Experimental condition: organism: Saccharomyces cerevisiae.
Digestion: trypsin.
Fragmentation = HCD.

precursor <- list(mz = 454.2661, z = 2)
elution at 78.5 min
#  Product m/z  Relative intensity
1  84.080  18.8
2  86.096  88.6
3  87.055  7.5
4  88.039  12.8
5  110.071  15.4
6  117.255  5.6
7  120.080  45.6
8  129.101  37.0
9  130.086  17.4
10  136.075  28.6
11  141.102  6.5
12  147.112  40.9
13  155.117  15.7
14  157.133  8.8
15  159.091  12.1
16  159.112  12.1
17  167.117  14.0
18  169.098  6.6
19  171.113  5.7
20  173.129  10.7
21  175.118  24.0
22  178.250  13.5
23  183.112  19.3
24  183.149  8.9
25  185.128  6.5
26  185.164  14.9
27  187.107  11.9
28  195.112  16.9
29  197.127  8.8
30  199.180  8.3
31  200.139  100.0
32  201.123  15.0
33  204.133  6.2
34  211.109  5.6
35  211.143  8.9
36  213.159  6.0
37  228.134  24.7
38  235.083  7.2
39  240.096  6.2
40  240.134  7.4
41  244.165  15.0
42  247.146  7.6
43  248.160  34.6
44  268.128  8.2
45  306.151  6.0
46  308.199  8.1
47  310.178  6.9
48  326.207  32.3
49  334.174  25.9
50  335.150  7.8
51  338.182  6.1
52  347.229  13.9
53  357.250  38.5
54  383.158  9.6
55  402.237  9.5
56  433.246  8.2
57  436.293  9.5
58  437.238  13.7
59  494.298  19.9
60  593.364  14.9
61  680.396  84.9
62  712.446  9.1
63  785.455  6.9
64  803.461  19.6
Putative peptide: NLSVFVTK (high, 99%)
Mods: none
Error: +0.2 ppm
Intensity explained: 59%
Backbone bonds with an ion: 6 of 7
Order taken from the database: N1-L2
Peak identities: {"y1": 147.112, "y2": 248.160, "y3": 347.229, "y4": 494.298, "y5": 593.364, "y6": 680.396, "b2": 228.134, "y1-H2O": 129.101, "y1-NH3": 130.086, "b2-NH3": 211.109, "a1": 87.055, "a2": 200.139, "internal-SV-CO": 159.112, "internal-SV-H2O": 169.098, "internal-LS-CO": 173.129, "internal-LS-H2O": 183.112, "internal-SV": 187.107, "internal-LS": 201.123, "internal-VF": 247.146, "internal-SVF": 334.174, "internal-SVFV": 433.246, "immonium K-NH3": 84.080, "immonium L/I": 86.096, "immonium F": 120.080}